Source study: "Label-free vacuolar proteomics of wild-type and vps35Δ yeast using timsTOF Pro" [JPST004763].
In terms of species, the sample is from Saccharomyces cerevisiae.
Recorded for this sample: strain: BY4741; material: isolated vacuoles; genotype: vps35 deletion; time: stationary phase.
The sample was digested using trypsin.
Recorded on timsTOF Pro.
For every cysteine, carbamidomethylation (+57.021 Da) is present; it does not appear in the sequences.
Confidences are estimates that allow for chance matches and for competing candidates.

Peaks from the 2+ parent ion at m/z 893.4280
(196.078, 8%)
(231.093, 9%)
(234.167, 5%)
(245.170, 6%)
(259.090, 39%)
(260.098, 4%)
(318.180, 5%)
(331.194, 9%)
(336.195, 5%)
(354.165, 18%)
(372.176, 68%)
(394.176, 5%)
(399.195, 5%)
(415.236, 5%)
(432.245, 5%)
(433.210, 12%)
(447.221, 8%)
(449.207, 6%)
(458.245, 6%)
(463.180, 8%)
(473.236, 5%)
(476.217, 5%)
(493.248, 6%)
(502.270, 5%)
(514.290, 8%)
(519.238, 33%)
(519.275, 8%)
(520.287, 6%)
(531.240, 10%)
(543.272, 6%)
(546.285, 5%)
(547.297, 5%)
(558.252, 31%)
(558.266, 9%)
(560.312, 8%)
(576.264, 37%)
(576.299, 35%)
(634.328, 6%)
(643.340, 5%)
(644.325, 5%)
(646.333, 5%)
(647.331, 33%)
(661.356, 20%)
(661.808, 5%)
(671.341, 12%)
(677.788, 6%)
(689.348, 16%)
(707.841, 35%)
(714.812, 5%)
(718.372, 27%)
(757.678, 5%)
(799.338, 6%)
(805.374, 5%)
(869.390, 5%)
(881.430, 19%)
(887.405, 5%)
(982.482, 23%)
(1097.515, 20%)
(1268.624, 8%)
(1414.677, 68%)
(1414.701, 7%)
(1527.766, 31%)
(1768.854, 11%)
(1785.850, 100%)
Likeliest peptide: EEIFGLDTYAAGSTSPK (0.99)
Chemical formula: C79H120N18O29; Matched intensity: 76%; Backbone bonds with an ion: 13 of 16; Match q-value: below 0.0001; Protein match: Protein AIM2 (AIM2, P39721); Position in protein: 25-41; Taxon: Saccharomyces cerevisiae; Precursor neutral mass: 1784.841 Da
Peak identities:
mz,ion
231.093,a2
259.090,b2
318.180,int IFG
331.194,y3
354.165,b3-H2O
372.176,b3
432.245,y4
433.210,int FGLD
447.221,int EIFG
519.238,b4
519.275,y5
558.252,b5-H2O
576.264,b5
576.299,y6
647.331,y7
661.356,a6
671.341,b6-H2O
689.348,b6
707.841,y14²⁺
718.372,y8
881.430,y9
887.405,b8-H2O
982.482,y10
1097.515,y11
1414.677,y14
1527.766,y15
1785.850,precursor